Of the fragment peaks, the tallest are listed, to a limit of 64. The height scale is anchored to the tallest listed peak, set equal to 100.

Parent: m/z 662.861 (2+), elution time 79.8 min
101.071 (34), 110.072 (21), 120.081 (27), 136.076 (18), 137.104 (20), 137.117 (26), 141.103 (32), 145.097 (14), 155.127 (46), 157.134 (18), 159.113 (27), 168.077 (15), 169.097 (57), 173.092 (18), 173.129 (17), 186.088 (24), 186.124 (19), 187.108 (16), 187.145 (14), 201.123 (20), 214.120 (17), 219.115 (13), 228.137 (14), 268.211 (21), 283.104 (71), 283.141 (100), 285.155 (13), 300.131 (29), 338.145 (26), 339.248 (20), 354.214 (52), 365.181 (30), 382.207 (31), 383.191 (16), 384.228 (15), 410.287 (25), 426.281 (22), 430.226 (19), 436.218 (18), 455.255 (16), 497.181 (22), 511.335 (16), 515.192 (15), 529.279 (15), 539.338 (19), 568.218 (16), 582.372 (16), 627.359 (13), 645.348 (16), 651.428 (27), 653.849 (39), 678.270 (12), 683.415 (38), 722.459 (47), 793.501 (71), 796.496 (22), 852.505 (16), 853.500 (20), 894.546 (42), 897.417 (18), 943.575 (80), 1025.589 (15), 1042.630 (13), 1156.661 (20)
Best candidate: QGNMTAALQAALK[Label:13C(6)15N(2)]
Assignment confidence: 99%
Other candidates: none
PTMs: a heavy SILAC label on K13 | Molecular formula: C49[13C]6H97N15[15N]2O18S | Monoisotopic mass: 1323.7060 Da | Backbone bonds with an ion: 10 of 12 | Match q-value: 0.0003 | Protein match: Actin-related protein 2/3 complex subunit 5 (ARPC5, O15511) | Position in protein: 48-60 | Protein's organism: Homo sapiens | Observed mass: 1323.707 Da | Residues whose order the peaks leave open: Q1-G2, L8-Q9
Fragment annotation: 101.071 is a1 | 137.117 is y1-H2O | 155.127 is y1 | 168.077 is b2-H2O | 186.088 is b2 | 268.211 is y2 | 283.104 is b3-NH3 | 300.131 is b3 | 339.248 is y3 | 410.287 is y4 | 515.192 is b5-NH3 | 651.428 is y6 | 653.849 is precursor-H2O++ | 722.459 is y7 | 793.501 is y8 | 894.546 is y9 | 897.417 is b9-H2O | 1025.589 is y10

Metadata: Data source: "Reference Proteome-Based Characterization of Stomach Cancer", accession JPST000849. Sample organism: Homo sapiens. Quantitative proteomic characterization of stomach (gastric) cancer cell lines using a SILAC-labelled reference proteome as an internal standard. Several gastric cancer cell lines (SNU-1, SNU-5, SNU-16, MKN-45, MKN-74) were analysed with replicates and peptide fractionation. The sample: strain: SNU-1; material: cells; health: stomach cancer; fraction: fraction 7. The protease here was trypsin. For these measurements the instrument was Q Exactive and fragmentation was done by HCD.